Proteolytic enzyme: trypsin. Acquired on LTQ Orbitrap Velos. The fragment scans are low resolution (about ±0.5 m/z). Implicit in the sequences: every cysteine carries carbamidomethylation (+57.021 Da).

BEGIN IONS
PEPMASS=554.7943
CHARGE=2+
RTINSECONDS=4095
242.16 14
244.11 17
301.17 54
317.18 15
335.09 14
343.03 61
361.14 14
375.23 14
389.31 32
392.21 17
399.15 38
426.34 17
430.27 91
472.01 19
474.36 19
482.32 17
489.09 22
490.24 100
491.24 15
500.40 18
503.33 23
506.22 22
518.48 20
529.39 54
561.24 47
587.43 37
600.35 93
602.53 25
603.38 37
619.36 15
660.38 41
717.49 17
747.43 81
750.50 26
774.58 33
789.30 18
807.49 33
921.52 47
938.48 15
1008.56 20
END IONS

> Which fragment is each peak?
389.31 [y3 +TLR], 490.24 [y4 +T], 603.38 [y5 +L], 717.49 [y6 +N], 774.58 [y7 +G], 335.09 [b3 +YGN], 392.21 [b4 +G], 506.22 [b5 +N], 619.36 [b6 +L], 317.18 [b3-H2O], 375.23 [b4-NH3], 491.24 [y4 13C]

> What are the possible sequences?
YGNGNLTTLR
Match confidence: almost certain
Close rivals: none close

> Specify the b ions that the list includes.
b3, b4, b5 and b6.

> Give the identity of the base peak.
Peak m/z 490.24 -> y4: the last 4 residues (TTLR), charge 1+.

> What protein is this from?
Phosphoglycan beta 1,3 galactosyltransferase 5 (LdCL_310040400, A0A3S7X521), residues 222 to 231; the same sequence is also encoded elsewhere (other genes: 3).

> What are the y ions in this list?
y3, y4, y5, y6 and y7.